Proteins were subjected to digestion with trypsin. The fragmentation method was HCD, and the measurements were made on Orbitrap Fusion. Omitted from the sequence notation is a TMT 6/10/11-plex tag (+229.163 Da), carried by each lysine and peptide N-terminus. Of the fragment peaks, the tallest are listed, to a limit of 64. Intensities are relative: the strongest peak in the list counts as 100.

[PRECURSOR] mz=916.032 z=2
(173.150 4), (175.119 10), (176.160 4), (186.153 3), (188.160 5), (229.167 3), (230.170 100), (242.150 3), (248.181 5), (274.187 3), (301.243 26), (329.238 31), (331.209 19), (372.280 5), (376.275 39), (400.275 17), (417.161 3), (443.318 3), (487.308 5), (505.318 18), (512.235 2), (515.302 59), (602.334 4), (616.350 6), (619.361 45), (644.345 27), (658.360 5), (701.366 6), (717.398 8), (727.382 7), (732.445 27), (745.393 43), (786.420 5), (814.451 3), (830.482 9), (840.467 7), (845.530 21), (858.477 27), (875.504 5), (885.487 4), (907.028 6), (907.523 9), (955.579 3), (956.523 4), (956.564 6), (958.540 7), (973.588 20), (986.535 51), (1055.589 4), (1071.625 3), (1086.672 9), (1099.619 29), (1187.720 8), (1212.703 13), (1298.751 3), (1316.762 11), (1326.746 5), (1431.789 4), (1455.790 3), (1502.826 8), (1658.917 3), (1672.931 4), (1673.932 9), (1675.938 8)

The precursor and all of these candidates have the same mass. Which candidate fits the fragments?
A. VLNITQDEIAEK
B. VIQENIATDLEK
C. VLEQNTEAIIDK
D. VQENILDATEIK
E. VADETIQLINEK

E; VADETIQLINEK. How many b and y ions does each candidate match? 6 for A, 6 for B, 4 for C, 4 for D and 22 for E.

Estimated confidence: confident, 99%
Matched peaks: [(230.17, "intact tag"), (242.15, "int(IQ)"), (301.24, "a1"), (329.24, "b1"), (372.28, "a2"), (376.28, "y1"), (400.28, "b2"), (417.16, "int(ADET)"), (487.31, "a3"), (505.32, "y2"), (515.30, "b3"), (602.33, "y3-NH3"), (616.35, "a4"), (619.36, "y3"), (644.35, "b4"), (717.40, "a5"), (727.38, "b5-H2O"), (732.45, "y4"), (745.39, "b5"), (830.48, "a6"), (840.47, "b6-H2O"), (845.53, "y5"), (858.48, "b6"), (907.03, "prec-H2O^2"), (907.52, "prec-NH3^2"), (955.58, "y6-H2O"), (956.56, "y6-NH3"), (958.54, "a7"), (973.59, "y6"), (986.54, "b7"), (1071.63, "a8"), (1086.67, "y7"), (1099.62, "b8"), (1187.72, "y8"), (1212.70, "b9"), (1298.75, "y9-H2O"), (1316.76, "y9"), (1326.75, "b10"), (1431.79, "y10"), (1455.79, "b11"), (1502.83, "y11")]